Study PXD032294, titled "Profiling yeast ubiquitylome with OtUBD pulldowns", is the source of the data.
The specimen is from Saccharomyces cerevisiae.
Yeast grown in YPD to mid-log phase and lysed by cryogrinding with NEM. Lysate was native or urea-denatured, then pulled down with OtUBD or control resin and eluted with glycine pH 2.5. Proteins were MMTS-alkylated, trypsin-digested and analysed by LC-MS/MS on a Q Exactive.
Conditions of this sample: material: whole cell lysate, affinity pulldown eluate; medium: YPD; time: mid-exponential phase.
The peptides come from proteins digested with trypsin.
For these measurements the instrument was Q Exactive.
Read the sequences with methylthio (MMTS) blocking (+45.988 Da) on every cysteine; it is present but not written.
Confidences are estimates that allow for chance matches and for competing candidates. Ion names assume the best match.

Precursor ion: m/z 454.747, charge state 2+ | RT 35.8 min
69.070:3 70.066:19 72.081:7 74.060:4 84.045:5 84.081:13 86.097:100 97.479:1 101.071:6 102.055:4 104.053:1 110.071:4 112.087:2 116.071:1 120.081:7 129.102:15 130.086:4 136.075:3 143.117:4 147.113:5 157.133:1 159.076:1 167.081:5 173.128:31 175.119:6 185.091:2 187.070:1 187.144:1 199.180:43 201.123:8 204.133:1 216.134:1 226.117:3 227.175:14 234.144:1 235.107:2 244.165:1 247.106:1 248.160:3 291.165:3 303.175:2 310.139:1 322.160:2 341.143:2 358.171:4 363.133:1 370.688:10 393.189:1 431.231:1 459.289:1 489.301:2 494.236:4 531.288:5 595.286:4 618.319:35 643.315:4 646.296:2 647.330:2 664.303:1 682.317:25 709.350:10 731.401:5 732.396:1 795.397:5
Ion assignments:
| m/z | ion |
|---|---|
| 175.119 | y1 +R |
| 393.189 | y3 +AM[+15.9949] |
| 494.236 | y4 +T |
| 595.286 | y5 +T |
| 682.317 | y6 +S |
| 795.397 | y7 +L |
| 227.175 | b2 +IL |
| 531.288 | y5-CH4SO |
| 618.319 | y6-CH4SO |
| 664.303 | y6-H2O |
| 731.401 | y7-CH4SO |
| 199.180 | a2 |
| 173.128 | internal LS-CO |
| 201.123 | internal LS |
| 74.060 | Imm-T |
| 86.097 | Imm-L/I |
| 104.053 | Imm-M |
| 112.087 | Imm-R-NH3 |
Peptide: ILSTTAM[+15.9949]R (0.60) or ILSTTSMR (0.40)
Precursor neutral mass: 907.479 Da